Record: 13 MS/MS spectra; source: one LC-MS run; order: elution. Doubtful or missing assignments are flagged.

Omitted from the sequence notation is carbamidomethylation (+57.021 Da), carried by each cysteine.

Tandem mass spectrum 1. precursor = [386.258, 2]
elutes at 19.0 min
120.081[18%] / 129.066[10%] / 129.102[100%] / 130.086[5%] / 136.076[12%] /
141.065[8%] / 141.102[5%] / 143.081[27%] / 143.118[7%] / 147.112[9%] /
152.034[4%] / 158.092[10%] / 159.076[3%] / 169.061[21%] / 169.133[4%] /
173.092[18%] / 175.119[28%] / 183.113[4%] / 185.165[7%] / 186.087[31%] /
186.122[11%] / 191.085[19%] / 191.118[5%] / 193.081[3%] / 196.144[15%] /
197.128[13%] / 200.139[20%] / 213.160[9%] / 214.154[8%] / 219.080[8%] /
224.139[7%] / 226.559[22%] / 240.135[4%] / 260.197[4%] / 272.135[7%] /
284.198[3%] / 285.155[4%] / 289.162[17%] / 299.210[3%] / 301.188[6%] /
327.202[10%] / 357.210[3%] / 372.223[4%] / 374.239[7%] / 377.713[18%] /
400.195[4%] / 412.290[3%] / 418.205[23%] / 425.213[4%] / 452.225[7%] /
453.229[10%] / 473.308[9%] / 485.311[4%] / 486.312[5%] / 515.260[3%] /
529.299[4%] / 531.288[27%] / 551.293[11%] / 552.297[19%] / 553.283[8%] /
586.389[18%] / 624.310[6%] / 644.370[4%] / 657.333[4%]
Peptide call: GKLVNIK [fairly confident]
Chemical formula: C35H66N10O9 | Calculated mass: 770.5014 Da | Bond coverage: 5 of 6 | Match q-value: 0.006 | From protein: Type II secretory pathway, component PulD (Ferpe_1676, H9UDZ1)
Peak annotations: {"y1-H2O+": 129.102, "y1-NH3+": 130.086, "y1+": 147.112, "b2+": 186.122, "y2+": 260.197, "b3+": 299.210, "y3-NH3+": 357.210, "y3+": 374.239, "y4+": 473.308, "y5+": 586.389}

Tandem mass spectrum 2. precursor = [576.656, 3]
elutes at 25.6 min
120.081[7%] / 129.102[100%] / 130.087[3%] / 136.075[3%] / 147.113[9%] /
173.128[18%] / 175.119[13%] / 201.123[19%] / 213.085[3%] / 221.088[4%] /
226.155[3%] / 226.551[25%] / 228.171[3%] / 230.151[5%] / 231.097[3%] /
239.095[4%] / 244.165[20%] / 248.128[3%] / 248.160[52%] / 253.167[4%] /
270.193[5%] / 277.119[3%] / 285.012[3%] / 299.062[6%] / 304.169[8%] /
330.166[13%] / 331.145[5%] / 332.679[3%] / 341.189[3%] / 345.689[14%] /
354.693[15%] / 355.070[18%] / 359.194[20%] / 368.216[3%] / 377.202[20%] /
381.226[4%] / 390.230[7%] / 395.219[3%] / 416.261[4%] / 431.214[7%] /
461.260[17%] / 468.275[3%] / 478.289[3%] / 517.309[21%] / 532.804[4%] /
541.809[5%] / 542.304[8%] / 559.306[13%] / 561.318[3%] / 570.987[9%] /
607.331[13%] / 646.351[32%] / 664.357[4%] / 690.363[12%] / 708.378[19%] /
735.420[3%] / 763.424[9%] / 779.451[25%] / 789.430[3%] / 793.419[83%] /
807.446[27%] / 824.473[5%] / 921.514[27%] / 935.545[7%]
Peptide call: LRHAETVKFETQLR [confident]
Chemical formula: C76H126N24O22 | Calculated mass: 1726.9479 Da | Bond coverage: 10 of 13 | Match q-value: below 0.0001 | From protein: Uncharacterized protein (Ferpe_1343, H9UD27)
Peak annotations: {"imm(F)": 120.081, "TV-CO internal": 173.128, "y1+": 175.119, "TV internal": 201.123, "ET-H2O internal": 213.085, "VK internal": 228.171, "ET internal": 231.097, "b2-NH3+": 253.167, "b2+": 270.193, "FE internal": 277.119, "b5++": 304.169, "ETV internal": 330.166, "b6-H2O++": 345.689, "b6++": 354.693, "b7-H2O++": 395.219, "y3+": 416.261, "y7++": 461.260, "b8++": 468.275, "b4+": 478.289, "y4+": 517.309, "b9-H2O++": 532.804, "b9++": 541.809, "y9++": 561.318, "p-NH3+++": 570.987, "b5+": 607.331, "y5+": 646.351, "b6-H2O+": 690.363, "b6+": 708.378, "a7+": 779.451, "b7-H2O+": 789.430, "y6+": 793.419, "b7+": 807.446, "y7+": 921.514, "b8+": 935.545}

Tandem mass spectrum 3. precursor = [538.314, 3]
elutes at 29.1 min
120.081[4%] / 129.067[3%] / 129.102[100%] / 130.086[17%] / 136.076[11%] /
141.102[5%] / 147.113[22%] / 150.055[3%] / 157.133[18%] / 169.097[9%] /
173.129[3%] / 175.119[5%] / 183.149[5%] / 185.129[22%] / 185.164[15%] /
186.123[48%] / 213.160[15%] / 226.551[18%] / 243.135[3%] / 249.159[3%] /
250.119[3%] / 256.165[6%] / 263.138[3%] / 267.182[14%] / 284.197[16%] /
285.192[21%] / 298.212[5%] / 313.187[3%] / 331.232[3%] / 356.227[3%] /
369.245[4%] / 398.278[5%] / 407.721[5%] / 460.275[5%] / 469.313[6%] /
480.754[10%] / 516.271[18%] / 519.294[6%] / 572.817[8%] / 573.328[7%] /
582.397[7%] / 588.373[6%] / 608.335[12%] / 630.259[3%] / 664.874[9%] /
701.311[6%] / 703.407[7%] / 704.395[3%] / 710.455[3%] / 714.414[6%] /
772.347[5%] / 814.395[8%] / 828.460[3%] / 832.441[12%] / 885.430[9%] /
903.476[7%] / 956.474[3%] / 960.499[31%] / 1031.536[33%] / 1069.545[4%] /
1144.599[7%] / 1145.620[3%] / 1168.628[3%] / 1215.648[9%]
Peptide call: GKVIAIAGAEDKEAIK [confident]
Chemical formula: C71H125N19O23 | Calculated mass: 1611.9196 Da | Bond coverage: 13 of 15 | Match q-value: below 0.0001 | From protein: Phosphotransacetylase (Ferpe_2063, H9UF16)
Peak annotations: {"AG internal": 129.067, "y1-H2O+": 129.102, "y1-NH3+": 130.086, "y1+": 147.113, "IA-CO internal": 157.133, "b2-NH3+": 169.097, "IA internal": 185.129, "VI-CO internal": 185.164, "b2+": 186.123, "VI internal": 213.160, "AIA internal": 256.165, "b3-H2O+": 267.182, "VIA internal": 284.197, "b3+": 285.192, "IAI internal": 298.212, "AIAG internal": 313.187, "y3+": 331.232, "b4+": 398.278, "y7-H2O++": 407.721, "y4+": 460.275, "b5+": 469.313, "y9++": 480.754, "y10++": 516.271, "y11++": 572.817, "b6+": 582.397, "y5+": 588.373, "y12++": 608.335, "y13++": 664.874, "y6+": 703.407, "b8+": 710.455, "y14++": 714.414, "y7+": 832.441, "y8+": 903.476, "y9+": 960.499, "y10+": 1031.536, "y12+": 1215.648}

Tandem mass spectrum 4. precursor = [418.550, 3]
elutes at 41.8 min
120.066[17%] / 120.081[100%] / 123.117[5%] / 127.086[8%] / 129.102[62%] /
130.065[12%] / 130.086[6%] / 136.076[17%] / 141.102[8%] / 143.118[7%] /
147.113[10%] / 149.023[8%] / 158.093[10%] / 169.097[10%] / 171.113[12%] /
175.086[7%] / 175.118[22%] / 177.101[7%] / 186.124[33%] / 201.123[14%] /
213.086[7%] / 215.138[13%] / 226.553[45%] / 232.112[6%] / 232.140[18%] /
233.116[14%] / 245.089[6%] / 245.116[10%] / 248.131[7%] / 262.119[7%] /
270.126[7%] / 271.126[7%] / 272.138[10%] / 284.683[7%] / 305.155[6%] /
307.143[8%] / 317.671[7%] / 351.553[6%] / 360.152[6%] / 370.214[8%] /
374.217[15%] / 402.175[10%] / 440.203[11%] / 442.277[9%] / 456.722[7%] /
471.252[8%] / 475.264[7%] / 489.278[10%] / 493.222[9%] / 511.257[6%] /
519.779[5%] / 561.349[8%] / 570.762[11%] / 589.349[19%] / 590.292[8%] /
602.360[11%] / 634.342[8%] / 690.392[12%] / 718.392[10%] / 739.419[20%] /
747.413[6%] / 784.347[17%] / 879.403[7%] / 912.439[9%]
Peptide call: VEIKYQWCK [fairly confident]
Chemical formula: C58H88N14O15S | Calculated mass: 1252.6274 Da | Bond coverage: 5 of 8 | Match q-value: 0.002 | From protein: 4Fe-4S ferredoxin-type domain-containing protein (Ferpe_1632, H9UDU8)
Peak annotations: {"y1-H2O+": 129.102, "y1-NH3+": 130.086, "imm(Y)": 136.076, "y1+": 147.113, "a2+": 201.123, "y2+": 307.143, "y6++": 456.722, "y3+": 493.222, "y5+": 784.347, "y6+": 912.439}

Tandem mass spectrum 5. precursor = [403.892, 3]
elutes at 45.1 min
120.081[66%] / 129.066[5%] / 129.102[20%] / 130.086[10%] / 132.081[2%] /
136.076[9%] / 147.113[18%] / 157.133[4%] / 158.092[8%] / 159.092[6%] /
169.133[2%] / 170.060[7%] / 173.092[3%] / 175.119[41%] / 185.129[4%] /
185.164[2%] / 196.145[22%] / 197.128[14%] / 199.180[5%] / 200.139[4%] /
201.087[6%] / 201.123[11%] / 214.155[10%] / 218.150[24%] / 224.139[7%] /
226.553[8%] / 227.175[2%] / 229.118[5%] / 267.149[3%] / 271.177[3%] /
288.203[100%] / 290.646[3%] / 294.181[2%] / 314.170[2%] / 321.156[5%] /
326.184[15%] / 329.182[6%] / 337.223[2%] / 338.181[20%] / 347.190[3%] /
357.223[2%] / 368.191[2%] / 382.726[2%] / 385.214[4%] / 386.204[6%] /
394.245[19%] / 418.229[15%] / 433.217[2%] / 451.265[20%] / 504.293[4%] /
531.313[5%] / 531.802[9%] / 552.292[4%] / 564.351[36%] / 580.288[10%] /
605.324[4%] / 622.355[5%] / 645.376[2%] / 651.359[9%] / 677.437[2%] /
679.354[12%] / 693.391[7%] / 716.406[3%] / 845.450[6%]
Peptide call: FFREVIAEAK [confident]
Chemical formula: C57H88N14O15 | Calculated mass: 1208.6554 Da | Bond coverage: 7 of 9 | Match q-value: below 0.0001 | From protein: Protein translocase subunit SecE (secE, H9UCM9)
Peak annotations: {"imm(F)": 120.081, "y1-H2O+": 129.102, "y1-NH3+": 130.086, "y1+": 147.113, "y2-H2O+": 200.139, "y2-NH3+": 201.123, "y2+": 218.150, "a2+": 267.149, "b4++": 290.646, "IAE internal": 314.170, "y3-H2O+": 329.182, "y3+": 347.190, "y4+": 418.229, "FRE internal": 433.217, "y5+": 531.313, "y9++": 531.802, "a4+": 552.292, "b4+": 580.288, "a5+": 651.359, "b5+": 679.354}

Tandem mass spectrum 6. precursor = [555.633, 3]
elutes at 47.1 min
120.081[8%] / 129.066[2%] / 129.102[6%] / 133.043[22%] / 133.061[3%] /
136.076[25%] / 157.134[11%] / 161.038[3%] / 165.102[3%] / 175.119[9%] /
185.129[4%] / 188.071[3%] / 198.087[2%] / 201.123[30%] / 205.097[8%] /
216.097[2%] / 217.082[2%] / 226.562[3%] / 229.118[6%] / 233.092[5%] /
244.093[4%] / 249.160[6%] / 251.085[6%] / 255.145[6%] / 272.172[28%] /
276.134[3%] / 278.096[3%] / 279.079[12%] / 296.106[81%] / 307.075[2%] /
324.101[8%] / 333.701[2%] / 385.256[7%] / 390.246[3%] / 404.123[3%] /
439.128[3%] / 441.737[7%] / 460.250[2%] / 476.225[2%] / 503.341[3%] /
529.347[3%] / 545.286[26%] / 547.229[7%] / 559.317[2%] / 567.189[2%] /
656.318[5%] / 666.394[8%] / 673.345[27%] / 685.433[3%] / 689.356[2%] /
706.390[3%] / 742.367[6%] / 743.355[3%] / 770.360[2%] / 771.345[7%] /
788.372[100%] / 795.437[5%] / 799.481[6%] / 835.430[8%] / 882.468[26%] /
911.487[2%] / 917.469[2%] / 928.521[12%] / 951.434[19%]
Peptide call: YLETLKEVANGQATK [tentative]
Peak annotations: {"y1-H2O+": 129.102, "imm(Y)": 136.076, "a2+": 249.160, "y7+": 689.356, "y9+": 917.469}
Looks chimeric with: FQEFVSTPR, charge 2, m/z 555.78; its peaks: y1+ 175.119, y2+ 272.172, b2+ 276.134, y4+ 460.250, y5+ 559.317, y6+ 706.390, y7+ 835.430

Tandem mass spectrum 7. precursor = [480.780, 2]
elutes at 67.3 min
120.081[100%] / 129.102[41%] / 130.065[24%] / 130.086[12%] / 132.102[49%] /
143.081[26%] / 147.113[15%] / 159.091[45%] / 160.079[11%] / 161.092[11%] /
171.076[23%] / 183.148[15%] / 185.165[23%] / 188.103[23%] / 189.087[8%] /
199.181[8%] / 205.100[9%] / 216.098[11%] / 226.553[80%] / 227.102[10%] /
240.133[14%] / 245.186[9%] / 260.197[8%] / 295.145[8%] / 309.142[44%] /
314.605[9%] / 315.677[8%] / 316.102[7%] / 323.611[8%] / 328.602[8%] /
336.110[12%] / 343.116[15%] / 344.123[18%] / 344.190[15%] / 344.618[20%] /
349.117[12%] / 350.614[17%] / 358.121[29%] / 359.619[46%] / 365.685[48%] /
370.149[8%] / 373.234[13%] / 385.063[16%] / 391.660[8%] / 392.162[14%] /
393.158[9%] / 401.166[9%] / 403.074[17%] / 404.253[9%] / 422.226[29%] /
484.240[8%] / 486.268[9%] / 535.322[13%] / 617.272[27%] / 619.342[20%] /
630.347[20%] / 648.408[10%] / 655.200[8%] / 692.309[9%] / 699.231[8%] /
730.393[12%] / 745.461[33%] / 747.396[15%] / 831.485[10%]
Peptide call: NTPLAGFLK [confident]
Chemical formula: C45H73N11O12 | Calculated mass: 959.5440 Da | Bond coverage: 5 of 8 | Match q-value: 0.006 | From protein: ABC-type multidrug transport system, ATPase and permease component (Ferpe_0389, H9UAI6)
Peak annotations: {"imm(F)": 120.081, "y1-H2O+": 129.102, "y1-NH3+": 130.086, "y1+": 147.113, "a2+": 188.103, "b2+": 216.098, "y2+": 260.197, "y7++": 373.234, "y5+": 535.322, "y6+": 648.408, "y7+": 745.461}

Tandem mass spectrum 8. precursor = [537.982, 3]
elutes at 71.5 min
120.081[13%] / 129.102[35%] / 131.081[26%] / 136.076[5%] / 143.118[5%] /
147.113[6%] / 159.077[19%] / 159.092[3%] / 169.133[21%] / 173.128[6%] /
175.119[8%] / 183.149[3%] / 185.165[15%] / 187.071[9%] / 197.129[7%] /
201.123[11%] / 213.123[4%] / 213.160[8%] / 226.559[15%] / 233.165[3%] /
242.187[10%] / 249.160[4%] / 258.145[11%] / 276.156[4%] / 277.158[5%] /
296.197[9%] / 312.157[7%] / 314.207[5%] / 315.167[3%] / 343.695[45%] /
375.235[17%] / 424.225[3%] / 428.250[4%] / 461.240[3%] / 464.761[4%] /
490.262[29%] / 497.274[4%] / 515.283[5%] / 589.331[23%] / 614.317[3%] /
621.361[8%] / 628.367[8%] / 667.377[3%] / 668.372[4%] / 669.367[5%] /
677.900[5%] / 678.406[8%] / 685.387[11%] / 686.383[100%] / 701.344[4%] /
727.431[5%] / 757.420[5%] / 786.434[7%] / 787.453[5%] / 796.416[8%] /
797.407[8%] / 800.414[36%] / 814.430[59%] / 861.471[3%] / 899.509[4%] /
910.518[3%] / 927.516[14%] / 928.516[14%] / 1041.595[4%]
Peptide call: SAVLSLLKPIEENAK [confident]
Chemical formula: C72H126N18O23 | Calculated mass: 1610.9243 Da | Bond coverage: 8 of 14 | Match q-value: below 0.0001 | From protein: Haloacid dehalogenase superfamily protein, subfamily IA, variant 3 with third motif having DD or ED (Ferpe_0734, H9UBG1)
Peak annotations: {"y1-H2O+": 129.102, "a2+": 131.081, "y1+": 147.113, "b2+": 159.077, "y2-NH3+": 201.123, "b3+": 258.145, "LSL-H2O internal": 296.197, "LSL internal": 314.207, "y3-NH3+": 315.167, "y4+": 461.240, "y8++": 464.761, "y11++": 621.361, "y12++": 677.900, "y12++ isotope": 678.406, "y13++": 727.431, "y7+": 800.414, "y8+": 928.516, "y9+": 1041.595}
Looks chimeric with: KGEISLGEIPVDLSR, charge 3, m/z 538.30; its peaks: y1+ 175.119, y3+ 375.235, b4+ 428.250, y4+ 490.262, b5+ 515.283, y5+ 589.331, b6+ 628.367, b7+ 685.387, y6+ 686.383, b8+ 814.430, b9+ 927.516

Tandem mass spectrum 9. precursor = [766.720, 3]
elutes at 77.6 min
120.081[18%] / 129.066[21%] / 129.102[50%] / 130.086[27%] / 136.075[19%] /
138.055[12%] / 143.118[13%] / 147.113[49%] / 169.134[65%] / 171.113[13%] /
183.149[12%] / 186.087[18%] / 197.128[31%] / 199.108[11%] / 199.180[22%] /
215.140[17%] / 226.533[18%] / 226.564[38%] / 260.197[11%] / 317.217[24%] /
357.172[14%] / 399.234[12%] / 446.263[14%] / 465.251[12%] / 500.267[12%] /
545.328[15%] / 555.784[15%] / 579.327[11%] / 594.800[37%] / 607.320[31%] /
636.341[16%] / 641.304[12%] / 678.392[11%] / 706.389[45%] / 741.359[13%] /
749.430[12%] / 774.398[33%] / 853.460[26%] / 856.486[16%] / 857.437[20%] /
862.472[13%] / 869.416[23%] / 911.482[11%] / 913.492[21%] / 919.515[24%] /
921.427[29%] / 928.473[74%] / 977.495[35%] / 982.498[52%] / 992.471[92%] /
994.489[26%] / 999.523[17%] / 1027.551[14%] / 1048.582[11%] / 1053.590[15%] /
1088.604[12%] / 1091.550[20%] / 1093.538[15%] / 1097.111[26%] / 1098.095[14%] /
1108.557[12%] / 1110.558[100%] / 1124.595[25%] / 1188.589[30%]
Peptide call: AGIDIHVFEQPVAM(ox)NDVEGLK [confident]
Chemical formula: C101H160N26O33S | Calculated mass: 2297.1362 Da | Bond coverage: 14 of 20 | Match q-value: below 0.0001 | From protein: Dipeptide epimerase (Ferpe_2005, H9UEW0)
Peak annotations: {"imm(F)": 120.081, "b2+": 129.066, "y1-H2O+": 129.102, "y1-NH3+": 130.086, "GI-CO internal": 143.118, "y1+": 147.113, "PV-CO internal": 169.134, "GI internal": 171.113, "PV internal": 197.128, "y2+": 260.197, "y3+": 317.217, "y4+": 446.263, "y5+": 545.328, "b10++": 555.784, "a6+": 579.327, "y11++": 594.800, "b6+": 607.320, "a7+": 678.392, "b7+": 706.389, "y7+": 774.398, "b8+": 853.460, "y8-CH4SO+": 857.437, "y8+": 921.427, "y9-CH4SO+": 928.473, "b9+": 982.498, "y9+": 992.471, "b10-NH3+": 1093.538, "b10+": 1110.558, "y11-CH4SO+": 1124.595, "y11+": 1188.589}

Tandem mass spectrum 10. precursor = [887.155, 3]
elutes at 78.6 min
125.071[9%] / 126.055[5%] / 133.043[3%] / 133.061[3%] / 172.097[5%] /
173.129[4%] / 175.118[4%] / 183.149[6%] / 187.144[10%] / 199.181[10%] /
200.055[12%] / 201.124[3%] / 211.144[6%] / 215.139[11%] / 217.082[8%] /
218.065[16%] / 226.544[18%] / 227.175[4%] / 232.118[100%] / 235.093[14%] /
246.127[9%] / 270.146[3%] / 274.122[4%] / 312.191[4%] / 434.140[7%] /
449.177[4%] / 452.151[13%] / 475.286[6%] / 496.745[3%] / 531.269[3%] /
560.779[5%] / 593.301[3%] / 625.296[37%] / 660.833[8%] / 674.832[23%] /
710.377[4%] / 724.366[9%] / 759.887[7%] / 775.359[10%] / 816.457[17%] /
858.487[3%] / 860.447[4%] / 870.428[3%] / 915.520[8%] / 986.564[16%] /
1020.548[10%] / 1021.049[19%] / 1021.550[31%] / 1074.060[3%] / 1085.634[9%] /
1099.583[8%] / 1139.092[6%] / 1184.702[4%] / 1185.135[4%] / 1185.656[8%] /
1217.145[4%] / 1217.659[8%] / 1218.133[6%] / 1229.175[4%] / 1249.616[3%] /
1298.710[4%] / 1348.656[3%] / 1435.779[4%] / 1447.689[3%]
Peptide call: IIPPLITGHEM(ox)AGEVVAVGNAVTQVK [fairly confident]
Chemical formula: C118H199N31O36S | Calculated mass: 2658.4415 Da | Bond coverage: 7 of 25 | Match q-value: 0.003 | From protein: Theronine dehydrogenase-like Zn-dependent dehydrogenase (Ferpe_1637, H9UDV2)
Peak annotations: {"a2+": 199.181, "b2+": 227.175, "y4+": 475.286, "y8+": 816.457, "y9+": 915.520, "y10+": 986.564, "y11+": 1085.634, "y12+": 1184.702, "y24++": 1217.145}

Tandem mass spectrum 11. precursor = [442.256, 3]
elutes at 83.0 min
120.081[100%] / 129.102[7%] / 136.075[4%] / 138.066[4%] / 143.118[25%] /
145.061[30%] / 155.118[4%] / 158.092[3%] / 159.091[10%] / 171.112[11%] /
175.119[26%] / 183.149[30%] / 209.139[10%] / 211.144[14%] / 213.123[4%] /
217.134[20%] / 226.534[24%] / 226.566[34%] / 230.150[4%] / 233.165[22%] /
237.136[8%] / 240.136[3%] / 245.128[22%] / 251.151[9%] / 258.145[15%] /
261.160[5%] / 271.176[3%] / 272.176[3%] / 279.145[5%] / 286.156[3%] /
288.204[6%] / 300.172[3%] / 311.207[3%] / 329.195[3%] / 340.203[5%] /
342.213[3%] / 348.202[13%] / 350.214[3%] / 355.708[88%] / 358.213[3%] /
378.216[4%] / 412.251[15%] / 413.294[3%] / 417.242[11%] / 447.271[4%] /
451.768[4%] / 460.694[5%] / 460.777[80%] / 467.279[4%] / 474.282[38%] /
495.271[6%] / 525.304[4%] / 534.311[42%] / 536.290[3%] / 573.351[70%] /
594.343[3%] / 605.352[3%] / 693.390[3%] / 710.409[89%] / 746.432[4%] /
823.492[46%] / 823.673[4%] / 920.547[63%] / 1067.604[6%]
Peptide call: SGIFPLHVWLR [confident]
Chemical formula: C65H97N17O13 | Calculated mass: 1323.7452 Da | Bond coverage: 9 of 10 | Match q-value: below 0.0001 | From protein: Formate hydrogenlyase subunit 3/multisubunit Na+/H+ antiporter, MnhD subunit (Ferpe_2015, H9UEW9)
Peak annotations: {"imm(F)": 120.081, "GI-CO internal": 143.118, "b2+": 145.061, "y1-NH3+": 158.092, "imm(W)": 159.091, "GI internal": 171.112, "y1+": 175.119, "PL-CO internal": 183.149, "HV-CO internal": 209.139, "PL internal": 211.144, "FP-CO internal": 217.134, "a3+": 230.150, "IF-CO internal": 233.165, "HV internal": 237.136, "b3-H2O+": 240.136, "FP internal": 245.128, "LH internal": 251.151, "b3+": 258.145, "IF internal": 261.160, "y2-NH3+": 271.176, "WL-CO internal": 272.176, "VW internal": 286.156, "y2+": 288.204, "WL internal": 300.172, "PLH internal": 348.202, "y5++": 355.708, "IFP internal": 358.213, "y6++": 412.251, "b8-H2O++": 417.242, "PLHV internal": 447.271, "y7++": 460.777, "y3+": 474.282, "FPLH internal": 495.271, "y8++": 534.311, "y4+": 573.351, "y5+": 710.409, "PLHVWL internal": 746.432, "y6+": 823.492, "y7+": 920.547}

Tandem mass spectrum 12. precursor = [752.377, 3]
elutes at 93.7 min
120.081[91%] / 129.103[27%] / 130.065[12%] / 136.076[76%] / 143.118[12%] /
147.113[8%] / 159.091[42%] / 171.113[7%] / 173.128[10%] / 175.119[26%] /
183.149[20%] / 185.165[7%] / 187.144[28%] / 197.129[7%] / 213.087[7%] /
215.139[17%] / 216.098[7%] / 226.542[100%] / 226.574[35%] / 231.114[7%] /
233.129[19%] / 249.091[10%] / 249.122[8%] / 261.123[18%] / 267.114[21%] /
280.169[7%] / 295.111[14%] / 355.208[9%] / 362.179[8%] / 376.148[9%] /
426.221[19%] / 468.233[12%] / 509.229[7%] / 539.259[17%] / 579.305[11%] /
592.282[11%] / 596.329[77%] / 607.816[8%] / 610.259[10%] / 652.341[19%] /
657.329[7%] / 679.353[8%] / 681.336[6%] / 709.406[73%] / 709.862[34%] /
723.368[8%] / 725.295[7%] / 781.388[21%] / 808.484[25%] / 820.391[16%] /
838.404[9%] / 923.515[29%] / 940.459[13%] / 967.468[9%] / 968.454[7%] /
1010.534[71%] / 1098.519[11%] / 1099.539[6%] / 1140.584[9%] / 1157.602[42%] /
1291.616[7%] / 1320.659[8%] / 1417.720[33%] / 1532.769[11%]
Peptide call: LTM(ox)FTIDPYFSDVIGINHR [confident]
Chemical formula: C103H155N25O30S | Calculated mass: 2254.1092 Da | Bond coverage: 13 of 18 | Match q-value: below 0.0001 | From protein: 3-oxoacyl-(Acyl-carrier-protein) synthase III (Ferpe_0636, H9UB72)
Peak annotations: {"imm(F)": 120.081, "imm(Y)": 136.076, "IG-CO internal": 143.118, "IG internal": 171.113, "y1+": 175.119, "a2+": 187.144, "b2-H2O+": 197.129, "DP internal": 213.087, "b2+": 215.139, "FT-H2O internal": 231.114, "PY-CO internal": 233.129, "TM(ox) internal": 249.091, "FT internal": 249.122, "PY internal": 261.123, "M(ox)F-CO internal": 267.114, "M(ox)F internal": 295.111, "y6++": 355.208, "b3+": 362.179, "DPY internal": 376.148, "y3+": 426.221, "y10++": 579.305, "b5-H2O+": 592.282, "y5+": 596.329, "y6+": 709.406, "b6+": 723.368, "y7+": 808.484, "b7-H2O+": 820.391, "b7+": 838.404, "y8+": 923.515, "y9+": 1010.534, "b9+": 1098.519, "y10-NH3+": 1140.584, "y10+": 1157.602, "y11+": 1320.659, "y12+": 1417.720, "y13+": 1532.769}

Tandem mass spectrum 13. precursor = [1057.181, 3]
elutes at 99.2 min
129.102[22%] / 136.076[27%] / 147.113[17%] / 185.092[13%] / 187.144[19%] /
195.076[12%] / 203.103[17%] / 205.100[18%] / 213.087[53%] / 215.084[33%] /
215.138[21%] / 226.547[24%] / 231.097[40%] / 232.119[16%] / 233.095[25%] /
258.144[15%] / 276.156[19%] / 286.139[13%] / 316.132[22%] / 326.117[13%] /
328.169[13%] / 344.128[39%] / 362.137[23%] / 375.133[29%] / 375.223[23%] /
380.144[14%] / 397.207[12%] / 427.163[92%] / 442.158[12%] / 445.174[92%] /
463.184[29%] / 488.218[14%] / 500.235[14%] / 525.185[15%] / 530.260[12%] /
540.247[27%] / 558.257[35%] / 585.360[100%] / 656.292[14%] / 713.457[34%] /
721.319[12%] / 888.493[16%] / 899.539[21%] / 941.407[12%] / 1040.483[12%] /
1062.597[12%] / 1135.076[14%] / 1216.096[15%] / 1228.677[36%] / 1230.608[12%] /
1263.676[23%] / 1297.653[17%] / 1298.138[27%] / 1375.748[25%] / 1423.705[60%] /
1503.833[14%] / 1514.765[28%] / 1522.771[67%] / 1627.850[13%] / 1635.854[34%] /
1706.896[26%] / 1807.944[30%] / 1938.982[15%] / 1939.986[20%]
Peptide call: ETMTIYYDTLMTAIVCSNYWKPIVEK [confident]
Chemical formula: C144H221N31O43S3 | Calculated mass: 3168.5222 Da | Bond coverage: 18 of 25 | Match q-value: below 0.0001 | From protein: ABC-type dipeptide transport system, periplasmic component (Ferpe_1462, H9UDD8)
Peak annotations: {"y1-H2O+": 129.102, "imm(Y)": 136.076, "y1+": 147.113, "TI-CO internal": 187.144, "a2+": 203.103, "TM-CO internal": 205.100, "b2-H2O+": 213.087, "TM-H2O internal": 215.084, "TI internal": 215.138, "b2+": 231.097, "TM internal": 233.095, "y2-H2O+": 258.144, "y2+": 276.156, "b3-H2O+": 344.128, "b3+": 362.137, "y3+": 375.223, "YDT internal": 380.144, "YYD internal": 442.158, "b4-H2O+": 445.174, "b4+": 463.184, "b5-H2O+": 558.257, "y5+": 585.360, "y6+": 713.457, "b6-H2O+": 721.319, "y7+": 899.539, "y8+": 1062.597, "y20++": 1216.096, "y10+": 1263.676, "y11+": 1423.705, "y12+": 1522.771, "y13+": 1635.854, "y14+": 1706.896, "y15+": 1807.944, "y16+": 1938.982, "y16+ isotope": 1939.986}

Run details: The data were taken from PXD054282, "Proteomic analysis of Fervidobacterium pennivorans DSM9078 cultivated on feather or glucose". The sample under study is from Fervidobacterium pennivorans DSM 9078. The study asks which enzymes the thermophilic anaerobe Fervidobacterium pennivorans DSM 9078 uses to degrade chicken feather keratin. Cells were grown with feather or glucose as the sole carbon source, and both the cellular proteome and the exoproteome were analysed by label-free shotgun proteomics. Sample details: strain: DSM 9078; genome: CP003260. enzyme=trypsin. Data were collected on Orbitrap Exploris 480.